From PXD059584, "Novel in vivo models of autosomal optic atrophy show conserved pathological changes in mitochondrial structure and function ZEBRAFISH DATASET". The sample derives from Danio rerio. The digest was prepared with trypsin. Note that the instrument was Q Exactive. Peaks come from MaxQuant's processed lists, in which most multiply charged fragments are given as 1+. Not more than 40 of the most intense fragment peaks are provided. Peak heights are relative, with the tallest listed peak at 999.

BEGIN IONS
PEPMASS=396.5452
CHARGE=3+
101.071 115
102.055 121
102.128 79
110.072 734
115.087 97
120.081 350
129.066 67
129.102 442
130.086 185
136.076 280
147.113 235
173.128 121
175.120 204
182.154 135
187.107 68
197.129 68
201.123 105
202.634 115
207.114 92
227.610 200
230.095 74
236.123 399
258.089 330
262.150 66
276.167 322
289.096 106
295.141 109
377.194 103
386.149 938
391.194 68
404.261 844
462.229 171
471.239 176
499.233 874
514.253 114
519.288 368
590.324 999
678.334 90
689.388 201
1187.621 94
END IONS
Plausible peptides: {"PC[Carbamidomethyl]QIVADTRK": "99%"}
Modified residues: carbamidomethylation on C2 | Molecular formula: C49H86N16O16S | Theoretical neutral mass: 1186.6128 Da | Mass error: +0.8 ppm | Matched intensity: 59% | Cleavages seen: 7 of 9 | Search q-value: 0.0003 | Source protein: Elongation factor 2b (eef2b, Q6P3J5) | Organism: Danio rerio | Measured neutral mass: 1186.614 Da | Order not fixed by the main ion series: P1-C2, T8-R9
What each peak is: 590.324 (y5); 386.149 (b3); 499.233 (b4); 404.261 (y3); 129.102 (y1-18); 519.288 (y4); 258.089 (b2); 147.113 (y1); 689.388 (y6); 130.086 (y1-17); 471.239 (a4); 202.634 (y3^2); 101.071 (immonium Q); 289.096 (int. C[Carbamidomethyl]Q); 1187.621 (prec); 230.095 (a2)